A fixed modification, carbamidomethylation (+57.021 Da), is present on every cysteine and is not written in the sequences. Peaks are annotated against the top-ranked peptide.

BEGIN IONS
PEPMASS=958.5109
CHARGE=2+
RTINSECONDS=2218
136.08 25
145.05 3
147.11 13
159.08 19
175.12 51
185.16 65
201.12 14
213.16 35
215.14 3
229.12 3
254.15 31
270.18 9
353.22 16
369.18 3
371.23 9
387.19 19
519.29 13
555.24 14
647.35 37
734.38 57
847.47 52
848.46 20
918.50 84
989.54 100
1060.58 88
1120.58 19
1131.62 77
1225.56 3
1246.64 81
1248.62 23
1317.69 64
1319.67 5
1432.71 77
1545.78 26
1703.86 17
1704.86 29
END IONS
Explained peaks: internal-GT = 159.08, y1 = 175.12, a2 = 185.16, internal-LS = 201.12, b2 = 213.16, internal-TL = 215.14, internal-LD = 229.12, b3 = 270.18, b4-18 = 353.22, b4 = 371.23, internal-GTLD = 387.19, y5 = 519.29, y7 = 647.35, y8 = 734.38, y9 = 847.47, y10 = 918.50, y11 = 989.54, y12 = 1060.58, y13 = 1131.62, y14 = 1246.64, y15 = 1317.69, y16 = 1432.71, y17 = 1545.78, y19 = 1703.86, y19 13C = 1704.86
Likeliest peptide: VIGTLDADAAAALSGAGSISR
Est. probability: 99%
Other possibilities: none
Mods: none; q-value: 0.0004; Protein's organism: Leishmania mexicana; Precursor neutral mass: 1915.007 Da

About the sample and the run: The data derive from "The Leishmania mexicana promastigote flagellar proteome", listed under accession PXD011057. The sample was obtained from Leishmania mexicana MHOM/GT/2001/U1103. Sample details: run type: fraction series; time: promastigote stage; material: deflagellated cell bodies; extract: detergent-soluble (1% octylglucoside supernatant); fraction: gel slice 3. Digest: trypsin. Note that the instrument was Q Exactive.